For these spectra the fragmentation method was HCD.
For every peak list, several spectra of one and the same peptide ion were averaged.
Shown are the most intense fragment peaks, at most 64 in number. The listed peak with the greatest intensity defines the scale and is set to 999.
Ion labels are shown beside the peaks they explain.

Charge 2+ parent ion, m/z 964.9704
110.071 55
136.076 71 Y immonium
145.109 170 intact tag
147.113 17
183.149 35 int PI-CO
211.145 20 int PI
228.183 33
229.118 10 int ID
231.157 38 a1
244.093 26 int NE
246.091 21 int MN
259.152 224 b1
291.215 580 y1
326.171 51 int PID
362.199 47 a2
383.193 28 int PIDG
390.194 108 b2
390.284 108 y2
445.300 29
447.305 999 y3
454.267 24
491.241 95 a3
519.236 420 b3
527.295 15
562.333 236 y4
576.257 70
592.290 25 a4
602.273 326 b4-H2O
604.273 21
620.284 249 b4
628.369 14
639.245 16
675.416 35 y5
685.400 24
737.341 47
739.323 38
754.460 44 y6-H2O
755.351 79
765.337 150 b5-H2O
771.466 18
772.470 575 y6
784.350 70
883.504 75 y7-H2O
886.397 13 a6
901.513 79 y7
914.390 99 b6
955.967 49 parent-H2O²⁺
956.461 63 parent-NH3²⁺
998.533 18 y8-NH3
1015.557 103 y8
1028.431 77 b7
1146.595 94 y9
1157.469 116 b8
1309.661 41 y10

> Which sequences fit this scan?
#1 (+144.10)-NMETYMNEPIDGVK(+144.10): 0.99

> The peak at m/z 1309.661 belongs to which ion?
For m/z 1309.661, the assignment is y10: the last 10 residues (YMNEPIDGVK), charge 1+.

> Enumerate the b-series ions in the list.
b1, b2, b3, b4, b6, b7 and b8.